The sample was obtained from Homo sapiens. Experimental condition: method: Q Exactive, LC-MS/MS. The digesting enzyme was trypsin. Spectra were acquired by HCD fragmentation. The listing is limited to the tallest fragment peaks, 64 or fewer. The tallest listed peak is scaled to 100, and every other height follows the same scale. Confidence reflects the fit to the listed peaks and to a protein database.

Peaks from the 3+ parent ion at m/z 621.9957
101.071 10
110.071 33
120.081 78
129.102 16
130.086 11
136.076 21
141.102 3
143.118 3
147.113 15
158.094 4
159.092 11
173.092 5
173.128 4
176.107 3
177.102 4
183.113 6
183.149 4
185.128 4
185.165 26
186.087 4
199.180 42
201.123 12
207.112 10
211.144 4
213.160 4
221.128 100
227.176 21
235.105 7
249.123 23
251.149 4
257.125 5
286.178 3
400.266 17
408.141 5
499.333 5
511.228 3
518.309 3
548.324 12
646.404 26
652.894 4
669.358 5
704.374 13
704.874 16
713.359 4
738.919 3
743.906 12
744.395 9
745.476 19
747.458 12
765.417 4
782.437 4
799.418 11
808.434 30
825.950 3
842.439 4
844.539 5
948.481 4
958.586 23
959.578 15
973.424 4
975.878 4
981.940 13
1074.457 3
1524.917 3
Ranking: {"TFEDYLHNVVFVPRK": "99%"}
PTMs: none | Intensity explained: 58% | Backbone bonds with an ion: 10 of 14 | Protein match: Insulin receptor (INSR, P06213) | Organism: Homo sapiens | Order taken from the database: T1-F2, D4-L6, P13-R14
Peak labels: [(110.07, "immonium H"), (120.08, "immonium F"), (129.10, "y1-H2O"), (130.09, "y1-NH3"), (136.08, "immonium Y"), (147.11, "y1"), (221.13, "a2"), (249.12, "b2"), (251.15, "internal-LH"), (400.27, "y3"), (408.14, "internal-EDY"), (499.33, "y4"), (548.32, "y9²⁺"), (646.40, "y5"), (743.91, "y12²⁺"), (745.48, "y6"), (799.42, "y13-H2O²⁺"), (808.43, "y13²⁺"), (844.54, "y7"), (958.59, "y8")]